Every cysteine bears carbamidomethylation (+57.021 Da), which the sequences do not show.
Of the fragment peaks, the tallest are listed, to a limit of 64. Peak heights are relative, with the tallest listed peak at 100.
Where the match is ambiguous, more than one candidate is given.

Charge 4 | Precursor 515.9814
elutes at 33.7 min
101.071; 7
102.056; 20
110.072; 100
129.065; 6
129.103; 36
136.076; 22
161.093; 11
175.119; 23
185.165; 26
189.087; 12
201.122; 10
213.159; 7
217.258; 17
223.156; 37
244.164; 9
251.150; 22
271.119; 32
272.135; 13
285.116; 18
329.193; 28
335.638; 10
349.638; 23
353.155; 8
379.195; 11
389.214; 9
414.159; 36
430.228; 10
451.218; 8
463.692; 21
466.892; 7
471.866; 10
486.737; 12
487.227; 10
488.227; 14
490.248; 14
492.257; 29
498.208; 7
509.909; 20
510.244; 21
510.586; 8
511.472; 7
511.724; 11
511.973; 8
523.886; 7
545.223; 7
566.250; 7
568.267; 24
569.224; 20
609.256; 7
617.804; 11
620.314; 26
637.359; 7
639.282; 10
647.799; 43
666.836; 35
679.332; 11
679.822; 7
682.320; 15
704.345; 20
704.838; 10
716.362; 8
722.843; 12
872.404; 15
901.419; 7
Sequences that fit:
- RDCHEEVYAGSHQYPGR | 99%
Theoretical neutral mass: 2059.8919 Da
Mass error: +2.2 ppm
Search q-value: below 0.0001
Protein: Golgi resident protein GCP60 (Acbd3, Q8BMP6)
Protein positions: 482-498
Species: Mus musculus
Neutral mass: 2059.896 Da
Order not shown by the fragments: R1-D2, C3-H4, P15-G16
Ions assigned: 175.119 y1 | 329.193 y3 | 492.257 y4 | 620.314 y5 | 379.195 y6^2 | 901.419 y8 | 451.218 y8^2 | 486.737 y9^2 | 568.267 y10^2 | 617.804 y11^2 | 682.320 y12^2 | 272.135 b2 | 569.224 b4 | 285.116 b4^2 | 349.638 b5^2 | 414.159 b6^2 | 463.692 b7^2 | 545.223 b8^2 | 609.256 b10^2 | 523.886 b13^3 | 511.472 prec-H2O^4 | 511.724 prec-NH3^4 | 129.065 internal AG | 353.155 internal SHQ | 101.071 imm(Q) | 102.056 imm(E) | 110.072 imm(H) | 136.076 imm(Y) | 511.973 prec-NH3^4 13C

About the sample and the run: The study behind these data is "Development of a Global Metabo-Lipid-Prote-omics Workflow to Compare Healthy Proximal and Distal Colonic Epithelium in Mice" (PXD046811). The biological source of the sample is Mus musculus. Conditions of this sample: genotype: wild type; health: healthy. Protein cleavage by trypsin. Peptides were fragmented with HCD and the spectra were recorded on Q Exactive HF-X.